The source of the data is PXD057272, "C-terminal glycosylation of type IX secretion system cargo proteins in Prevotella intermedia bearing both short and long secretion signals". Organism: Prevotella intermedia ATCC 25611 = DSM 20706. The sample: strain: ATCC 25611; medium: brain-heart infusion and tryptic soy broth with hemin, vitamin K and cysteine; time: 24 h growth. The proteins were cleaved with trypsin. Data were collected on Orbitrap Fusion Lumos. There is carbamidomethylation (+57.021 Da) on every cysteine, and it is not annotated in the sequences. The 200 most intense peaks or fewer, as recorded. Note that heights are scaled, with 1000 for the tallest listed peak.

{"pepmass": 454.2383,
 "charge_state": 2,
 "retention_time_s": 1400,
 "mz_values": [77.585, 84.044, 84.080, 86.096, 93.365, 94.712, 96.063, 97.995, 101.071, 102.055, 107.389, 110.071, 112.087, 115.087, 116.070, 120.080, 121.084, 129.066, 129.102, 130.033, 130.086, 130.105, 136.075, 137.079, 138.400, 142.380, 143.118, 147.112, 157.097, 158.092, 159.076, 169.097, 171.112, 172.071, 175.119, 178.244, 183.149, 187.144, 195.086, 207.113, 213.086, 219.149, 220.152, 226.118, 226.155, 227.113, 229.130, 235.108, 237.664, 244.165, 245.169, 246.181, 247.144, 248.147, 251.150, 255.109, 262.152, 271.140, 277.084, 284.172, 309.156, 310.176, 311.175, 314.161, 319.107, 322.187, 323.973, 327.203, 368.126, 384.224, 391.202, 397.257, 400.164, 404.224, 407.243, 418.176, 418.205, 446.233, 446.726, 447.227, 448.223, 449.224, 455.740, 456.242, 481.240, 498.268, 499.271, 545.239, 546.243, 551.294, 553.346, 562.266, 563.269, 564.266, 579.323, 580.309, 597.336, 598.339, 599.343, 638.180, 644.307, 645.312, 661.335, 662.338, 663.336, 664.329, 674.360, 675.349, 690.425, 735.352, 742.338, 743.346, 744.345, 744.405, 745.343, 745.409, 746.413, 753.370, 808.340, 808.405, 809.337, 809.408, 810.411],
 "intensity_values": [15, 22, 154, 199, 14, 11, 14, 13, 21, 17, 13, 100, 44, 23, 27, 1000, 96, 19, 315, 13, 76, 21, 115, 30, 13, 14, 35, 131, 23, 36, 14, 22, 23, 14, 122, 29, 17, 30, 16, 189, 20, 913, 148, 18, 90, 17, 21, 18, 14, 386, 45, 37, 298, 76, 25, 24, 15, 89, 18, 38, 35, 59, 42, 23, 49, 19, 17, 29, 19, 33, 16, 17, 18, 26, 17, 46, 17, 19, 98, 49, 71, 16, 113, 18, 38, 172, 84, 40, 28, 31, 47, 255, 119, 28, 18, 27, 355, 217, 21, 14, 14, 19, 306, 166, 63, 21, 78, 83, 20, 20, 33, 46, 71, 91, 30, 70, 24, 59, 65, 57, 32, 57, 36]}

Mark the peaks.
147.11,y1 +K
244.17,y2 +P
391.20,y3 +M(ox)
448.22,y4 +G
562.27,y5 +N
661.34,y6 +V
808.41,y7 +F
247.14,b2 +VF
129.10,y1-18
130.09,y1-17
226.16,y2-18
327.20,y3-64
384.22,y4-64
498.27,y5-64
545.24,y5-17
597.34,y6-64
644.31,y6-17
744.41,y7-64
744.35,b7-17
219.15,a2
172.07,int. NG
271.14,int. VNG
319.11,int. NGM(ox)
418.18,int. VNGM(ox)
84.08,immonium K-17
120.08,immonium F
121.08,immonium F isotope
130.11,y1-18 isotope
220.15,a2 isotope
245.17,y2 isotope
248.15,b2 isotope
449.22,y4 isotope
499.27,y5-64 isotope
546.24,y5-17 isotope
563.27,y5 isotope
598.34,y6-64 isotope
599.34,y6-64 2nd isotope
662.34,y6 isotope
663.34,y6 2nd isotope
745.34,b7-17 isotope
745.41,y7-64 isotope
746.41,y7-64 2nd isotope
809.41,y7 isotope
810.41,y7 2nd isotope

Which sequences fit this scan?
VFVNGM(ox)PK
Reliability: 0.99

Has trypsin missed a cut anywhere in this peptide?
Zero.

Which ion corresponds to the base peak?
m/z 120.080 corresponds to immonium F, i.e. the immonium ion of phenylalanine.

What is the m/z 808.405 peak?
The m/z 808.405 peak is y7, meaning the last 7 residues (FVNGMPK), charge 1+.